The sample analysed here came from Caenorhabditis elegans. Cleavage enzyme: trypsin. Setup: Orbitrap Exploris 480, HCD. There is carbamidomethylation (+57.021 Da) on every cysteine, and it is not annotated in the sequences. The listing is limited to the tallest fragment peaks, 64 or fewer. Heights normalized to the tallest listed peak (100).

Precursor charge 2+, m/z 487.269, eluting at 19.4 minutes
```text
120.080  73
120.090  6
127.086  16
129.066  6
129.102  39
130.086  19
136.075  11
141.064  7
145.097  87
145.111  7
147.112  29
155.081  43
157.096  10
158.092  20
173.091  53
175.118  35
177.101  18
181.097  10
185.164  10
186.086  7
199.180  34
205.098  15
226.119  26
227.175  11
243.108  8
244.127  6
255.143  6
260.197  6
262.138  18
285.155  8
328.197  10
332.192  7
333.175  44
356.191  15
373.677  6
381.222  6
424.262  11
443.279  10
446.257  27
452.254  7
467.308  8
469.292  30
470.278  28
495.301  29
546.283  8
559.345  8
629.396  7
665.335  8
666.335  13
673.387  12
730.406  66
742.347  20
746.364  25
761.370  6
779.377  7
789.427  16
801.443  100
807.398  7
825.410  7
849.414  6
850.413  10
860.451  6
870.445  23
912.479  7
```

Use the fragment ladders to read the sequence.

The precursor's neutral mass is 972.523 Da, given m/z 487.269 and charge 2+.

Beginning at water plus a proton (19.018), read the y ions from the C-terminus:
y1 147.112: +128.094 = K
y2 262.138: +115.026 = D
y3 333.175: +71.037 = A
y4 446.257: +113.082 = L/I
y5 559.345: +113.088 = L/I
y6 673.387: +114.042 = N
y7 730.406: +57.019 = G
y8 801.443: +71.037 = A
Intact peptide (MH+) less the final y ion: 172.09 = a gap (could be A + T, in either order)

b ladder from the N-terminus, baseline proton = 1.007:
b2 173.091: +172.084 = a gap (could be A + T, in either order)
b3 244.127: +71.036 = A

These steps get as far as [gap 172.084]AGNLLADK, leaving the gaps open. Leu and Ile weigh the same, so both are written L.

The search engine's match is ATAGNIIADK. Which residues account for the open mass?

AT weighs 172.085, for the gap of 172.084.
The whole peptide comes to 972.524 Da, against 972.523 measured.

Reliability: firm, 99%
Identified fragments:
801.443: y8
145.097: a2
730.406: y7
173.091: b2
333.175: y3
155.081: b2-H2O
129.102: y1-H2O
199.180: int. II-CO
147.112: y1
446.257: y4
226.119: b3-H2O
130.086: y1-NH3
262.138: y2
356.191: int. AGNI
673.387: y6
227.175: int. II
285.155: int. GNI
243.108: int. AGN
559.345: y5
244.127: b3
129.066: int. AG